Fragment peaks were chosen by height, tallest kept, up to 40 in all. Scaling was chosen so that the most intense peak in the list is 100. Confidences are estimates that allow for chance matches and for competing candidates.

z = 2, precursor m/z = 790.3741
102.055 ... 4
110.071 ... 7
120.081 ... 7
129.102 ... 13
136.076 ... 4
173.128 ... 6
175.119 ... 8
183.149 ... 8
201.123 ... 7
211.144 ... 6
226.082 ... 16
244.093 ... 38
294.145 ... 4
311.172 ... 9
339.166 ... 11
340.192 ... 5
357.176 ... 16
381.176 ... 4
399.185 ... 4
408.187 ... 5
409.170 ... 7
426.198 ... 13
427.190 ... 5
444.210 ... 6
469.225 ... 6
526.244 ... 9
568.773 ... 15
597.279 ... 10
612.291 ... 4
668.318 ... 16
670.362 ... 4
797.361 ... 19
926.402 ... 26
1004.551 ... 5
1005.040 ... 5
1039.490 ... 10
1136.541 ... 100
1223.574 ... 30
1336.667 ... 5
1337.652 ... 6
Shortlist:
* ENLSPLEEAAGYMR [0.99]
Modifications: none
Precursor error: -0.7 ppm
Intensity explained: 82%
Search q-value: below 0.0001
Fragment ions:
a1+: 102.055
imm Y: 136.076
int. LS-CO: 173.128
y1+: 175.119
int. PL-CO: 183.149
int. LS: 201.123
int. PL: 211.144
b2-H2O+: 226.082
b2+: 244.093
b3-H2O+: 339.166
b3+: 357.176
y7++: 399.185
b4-H2O+: 426.198
b4+: 444.210
y3+: 469.225
y4+: 526.244
y10++: 568.773
y5+: 597.279
y11++: 612.291
y6+: 668.318
y7+: 797.361
y8+: 926.402
y9+: 1039.490
y10+: 1136.541
y11+: 1223.574
y12+: 1336.667

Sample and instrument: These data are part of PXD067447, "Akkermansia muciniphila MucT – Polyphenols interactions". The sample is from Akkermansia muciniphila ATCC BAA-835. Conditions of this sample: strain: MucT (ATCC BAA-835); material: cells; medium: basal medium; treatment: vehicle control; time: 21 h. Protease for the digest: trypsin. Fragmentation was carried out by HCD, with Orbitrap Exploris 480 as the instrument.